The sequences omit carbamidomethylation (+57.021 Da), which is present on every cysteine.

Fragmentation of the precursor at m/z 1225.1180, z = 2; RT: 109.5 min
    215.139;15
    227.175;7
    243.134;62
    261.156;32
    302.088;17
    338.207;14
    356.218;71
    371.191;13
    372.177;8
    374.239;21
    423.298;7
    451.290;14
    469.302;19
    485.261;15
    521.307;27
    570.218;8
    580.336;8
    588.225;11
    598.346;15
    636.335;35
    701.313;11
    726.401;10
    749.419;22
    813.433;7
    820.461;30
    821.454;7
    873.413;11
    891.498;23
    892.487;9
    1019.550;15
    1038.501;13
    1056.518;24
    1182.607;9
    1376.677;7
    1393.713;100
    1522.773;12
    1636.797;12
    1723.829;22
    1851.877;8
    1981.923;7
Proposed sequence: ELIIEQSNEPNYQAALDFLNK (prob. 0.99)
Modifications: none
Precursor mass error: +1.7 ppm
Share of listed intensity explained: 84%
Bonds covered: 16 of 20
Protein match: 2-Cys peroxiredoxin (BSQ49_00585, A0A3Q8CER3)
Measured neutral mass: 2448.221 Da
Residues the ladder does not order: E1-L2, N8-E9, P10-N11, N20-K21
What each peak is: 215.139 is a2+, 227.175 is LI internal, 243.134 is b2+, 261.156 is y2+, 338.207 is b3-H2O+, 356.218 is b3+, 371.191 is IEQ internal, 374.239 is y3+, 451.290 is b4-H2O+, 469.302 is b4+, 521.307 is y4+, 580.336 is b5-H2O+, 598.346 is b5+, 636.335 is y5+, 726.401 is b6+, 749.419 is y6+, 813.433 is b7+, 820.461 is y7+, 891.498 is y8+, 1019.550 is y9+, 1038.501 is b9-H2O+, 1056.518 is b9+, 1182.607 is y10+, 1376.677 is y12-NH3+, 1393.713 is y12+, 1636.797 is y14+, 1723.829 is y15+, 1851.877 is y16+

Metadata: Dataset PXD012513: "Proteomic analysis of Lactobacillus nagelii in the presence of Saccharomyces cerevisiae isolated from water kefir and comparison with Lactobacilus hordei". Conditions of this sample: organism: Liquorilactobacillus hordei; strain: TMW 1.1822; material: whole culture cells; treatment: none (single culture); time: 10 hour; medium: water kefir medium. The protein sample was treated with trypsin for digestion. MS2 spectra: HCD, acquired on Q Exactive HF.